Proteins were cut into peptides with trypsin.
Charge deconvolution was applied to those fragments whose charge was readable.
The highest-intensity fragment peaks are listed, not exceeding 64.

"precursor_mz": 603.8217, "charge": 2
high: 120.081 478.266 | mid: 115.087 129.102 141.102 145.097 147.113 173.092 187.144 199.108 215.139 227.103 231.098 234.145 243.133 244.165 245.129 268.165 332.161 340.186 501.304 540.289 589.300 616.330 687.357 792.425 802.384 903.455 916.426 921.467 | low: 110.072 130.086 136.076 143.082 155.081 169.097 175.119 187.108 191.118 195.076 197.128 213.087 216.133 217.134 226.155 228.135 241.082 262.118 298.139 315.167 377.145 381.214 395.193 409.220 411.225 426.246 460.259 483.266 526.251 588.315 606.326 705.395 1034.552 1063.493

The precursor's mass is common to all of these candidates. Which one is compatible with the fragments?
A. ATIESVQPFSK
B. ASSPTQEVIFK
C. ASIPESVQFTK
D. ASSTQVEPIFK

Option A, ATIESVQPFSK.

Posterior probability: 0.99
Identified fragments: 120.081 immonium F | 129.102 y1-H2O | 130.086 y1-NH3 | 145.097 a2 | 147.113 y1 | 155.081 b2-H2O | 169.097 int SV-H2O | 173.092 b2 | 187.108 int SV | 187.144 int TI-CO | 197.128 int TI-H2O | 215.139 int TI | 216.133 y2-H2O | 217.134 int PF-CO | 228.135 int VQ | 234.145 y2 | 243.133 int IE | 245.129 int PF | 268.165 b3-H2O | 315.167 int SVQ | 332.161 int PFS | 381.214 y3 | 460.259 y4-H2O | 478.266 y4 | 588.315 y5-H2O | 589.300 y5-NH3 | 606.326 y5 | 705.395 y6 | 792.425 y7 | 903.455 y8-H2O | 921.467 y8 | 1034.552 y9